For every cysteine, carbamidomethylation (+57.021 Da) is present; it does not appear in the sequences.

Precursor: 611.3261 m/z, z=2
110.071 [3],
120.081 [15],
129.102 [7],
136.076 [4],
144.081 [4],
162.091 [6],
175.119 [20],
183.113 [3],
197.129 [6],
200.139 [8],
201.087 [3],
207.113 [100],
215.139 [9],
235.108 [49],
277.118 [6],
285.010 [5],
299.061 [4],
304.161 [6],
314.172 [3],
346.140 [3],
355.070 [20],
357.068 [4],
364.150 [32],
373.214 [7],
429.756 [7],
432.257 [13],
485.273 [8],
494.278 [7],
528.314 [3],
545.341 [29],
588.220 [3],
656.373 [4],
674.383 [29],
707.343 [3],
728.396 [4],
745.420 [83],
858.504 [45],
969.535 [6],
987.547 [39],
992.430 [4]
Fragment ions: 175.119 y1 +R; 304.161 y2 +E; 432.257 y3 +K; 545.341 y4 +L; 674.383 y5 +E; 745.420 y6 +A; 373.214 y6++; 858.504 y7 +I; 429.756 y7++; 987.547 y8 +E; 494.278 y8++; 235.108 b2 +SF; 364.150 b3 +E; 528.314 y4-NH3; 656.373 y5-H2O; 728.396 y6-NH3; 969.535 y8-H2O; 485.273 y8-H2O++; 346.140 b3-H2O; 207.113 a2; 201.087 internal AE; 277.118 internal FE; 314.172 internal EIA; 120.081 F immonium
Peptide matches:
  SFEIAELKER	high, 99%
Calculated mass: 1220.6401 Da
Share of listed intensity explained: 85%
Cleavages seen: 8 of 9
Measured neutral mass: 1220.638 Da

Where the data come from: Organism(s): Homo sapiens. Fragmented using HCD.